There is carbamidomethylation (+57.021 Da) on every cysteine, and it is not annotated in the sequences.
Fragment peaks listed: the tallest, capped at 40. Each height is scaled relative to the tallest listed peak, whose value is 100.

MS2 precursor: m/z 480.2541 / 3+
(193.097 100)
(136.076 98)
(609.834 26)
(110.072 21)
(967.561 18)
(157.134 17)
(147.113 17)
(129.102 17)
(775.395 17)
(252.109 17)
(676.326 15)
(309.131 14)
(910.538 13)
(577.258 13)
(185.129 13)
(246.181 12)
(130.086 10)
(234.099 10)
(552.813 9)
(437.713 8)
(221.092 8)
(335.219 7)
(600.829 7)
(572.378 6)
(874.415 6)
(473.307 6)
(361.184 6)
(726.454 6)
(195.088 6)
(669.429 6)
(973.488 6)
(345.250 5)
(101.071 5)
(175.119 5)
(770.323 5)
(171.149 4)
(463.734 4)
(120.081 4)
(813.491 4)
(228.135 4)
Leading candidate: GYGGHGPSGPVQVVK (prob. 99%)
Calculated mass: 1437.7365 Da | Error: +2.8 ppm | Share of listed intensity explained: 78% | Cleavages seen: 12 of 14 | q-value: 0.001 | Neutral mass: 1437.740 Da | Stretches of unproven order: G1-Y2
Fragment ions:
mz,ion
101.071,Q immonium
110.072,H immonium
129.102,y1-H2O
130.086,y1-NH3
136.076,Y immonium
147.113,y1
193.097,a2
195.088,internal GH
221.092,b2
228.135,internal VQ
246.181,y2
252.109,internal GGH
309.131,internal GGHG
335.219,y6++
345.250,y3
473.307,y4
552.813,y11++
572.378,y5
600.829,y13-H2O++
609.834,y13++
669.429,y6
726.454,y7
770.323,b9
813.491,y8
910.538,y9
967.561,y10

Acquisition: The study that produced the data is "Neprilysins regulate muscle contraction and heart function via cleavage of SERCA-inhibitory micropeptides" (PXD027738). Sample: Drosophila melanogaster. The study asks how the Drosophila endopeptidase Neprilysin 4 (Nep4) regulates SERCA-inhibitory Sarcolamban micropeptides, and through them muscle contraction and heart function. In this dataset, anti-GFP pull-downs from third instar larvae expressing GFP-tagged Nep4 in muscle were run to find interaction partners. Label-free quantification was planned against GFP-only control genotypes. Sample details: material: third instar larvae; genotype: mef2-Gal4 > UAS-Nep4A::roGFP (muscle overexpression of GFP-tagged Nep4); treatment: bait: Nep4A::roGFP; extract: anti-GFP pull-down, on-bead tryptic digest. The protease used was trypsin. Analysis was carried out on Q Exactive.